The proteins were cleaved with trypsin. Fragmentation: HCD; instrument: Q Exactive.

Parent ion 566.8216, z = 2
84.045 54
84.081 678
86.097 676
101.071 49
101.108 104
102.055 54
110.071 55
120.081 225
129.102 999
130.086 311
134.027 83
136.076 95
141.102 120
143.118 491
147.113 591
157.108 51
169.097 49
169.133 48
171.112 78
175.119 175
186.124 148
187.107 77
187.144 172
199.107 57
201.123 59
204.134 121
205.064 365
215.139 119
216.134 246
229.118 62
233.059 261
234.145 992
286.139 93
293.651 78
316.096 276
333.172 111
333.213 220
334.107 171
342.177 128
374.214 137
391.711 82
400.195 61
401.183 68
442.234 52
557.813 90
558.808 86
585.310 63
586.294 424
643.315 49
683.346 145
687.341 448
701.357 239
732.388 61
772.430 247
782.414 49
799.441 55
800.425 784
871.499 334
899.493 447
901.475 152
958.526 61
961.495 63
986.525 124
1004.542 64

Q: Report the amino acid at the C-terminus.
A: Lysine, i.e. K.

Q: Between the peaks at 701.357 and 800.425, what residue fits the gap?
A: Measured gap 99.068 versus residue mass 99.068: a match to valine (V).

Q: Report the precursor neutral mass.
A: Mass (neutral) 1131.629 Da, computed as (m/z − 1.00728) × 2.

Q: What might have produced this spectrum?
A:
1. RNELTSVVSK, 0.99

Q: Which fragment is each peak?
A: immonium E-H2O 84.05; immonium K-NH3 84.08; immonium L/I 86.10; immonium K 101.11; immonium E 102.06; y1-H2O 129.10; y1-NH3 130.09; y1 147.11; y2-H2O 216.13; y2 234.15; y3 333.21; b6-H2O++ 342.18; b7-H2O++ 391.71; b3 400.20; prec-H2O++ 557.81; b6-H2O 683.35; b6 701.36; a7 772.43; b7-H2O 782.41; b7 800.43; a8 871.50; b8 899.49; y9-H2O 958.53; b9 986.53

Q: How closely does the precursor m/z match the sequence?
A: The error is +3.4 ppm relative to the theoretical m/z of 566.8197.

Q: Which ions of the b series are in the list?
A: b3, b6, b7, b8 and b9.